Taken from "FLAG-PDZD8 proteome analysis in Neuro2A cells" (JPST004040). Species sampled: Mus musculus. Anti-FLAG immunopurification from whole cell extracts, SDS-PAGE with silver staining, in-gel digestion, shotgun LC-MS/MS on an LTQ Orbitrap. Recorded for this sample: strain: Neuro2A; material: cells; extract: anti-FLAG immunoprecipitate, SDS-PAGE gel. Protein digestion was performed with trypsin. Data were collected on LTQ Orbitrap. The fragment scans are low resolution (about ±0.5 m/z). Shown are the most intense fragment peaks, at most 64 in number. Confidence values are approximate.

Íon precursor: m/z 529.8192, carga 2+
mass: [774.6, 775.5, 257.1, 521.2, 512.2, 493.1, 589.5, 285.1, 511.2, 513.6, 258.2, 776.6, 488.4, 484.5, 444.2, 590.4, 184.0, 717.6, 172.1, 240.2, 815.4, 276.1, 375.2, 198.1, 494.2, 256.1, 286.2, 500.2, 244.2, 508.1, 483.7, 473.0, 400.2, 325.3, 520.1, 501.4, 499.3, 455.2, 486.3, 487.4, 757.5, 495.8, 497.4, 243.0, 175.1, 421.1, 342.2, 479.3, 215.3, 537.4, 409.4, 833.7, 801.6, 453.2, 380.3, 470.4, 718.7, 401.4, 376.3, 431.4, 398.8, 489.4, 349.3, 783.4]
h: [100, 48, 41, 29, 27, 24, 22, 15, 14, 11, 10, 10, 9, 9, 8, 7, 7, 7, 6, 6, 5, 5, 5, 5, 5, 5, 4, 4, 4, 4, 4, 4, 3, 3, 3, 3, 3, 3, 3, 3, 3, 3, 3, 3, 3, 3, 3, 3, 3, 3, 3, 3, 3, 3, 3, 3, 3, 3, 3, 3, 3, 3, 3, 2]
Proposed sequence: (cam)-NIGKTLVTR (0.80)
Measured neutral mass: 1057.624 Da
Peaks accounted for: 175.1 (y(1)) | 276.1 (y(2)) | 375.2 (y(3)) | 488.4 (y(4)) | 589.5 (y(5)) | 717.6 (y(6)) | 774.6 (y(7)) | 444.2 (y(8)(2+)) | 172.1 (b(1)) | 285.1 (b(2)) | 342.2 (b(3)) | 783.4 (b(7)) | 757.5 (y(7)-NH3) | 325.3 (b(3)-NH3) | 453.2 (b(4)-NH3) | 257.1 (a(2)) | 521.2 (precursor-H2O(2+)) | 489.4 (y(4)+i) | 590.4 (y(5)+i) | 718.7 (y(6)+i) | 775.5 (y(7)+i)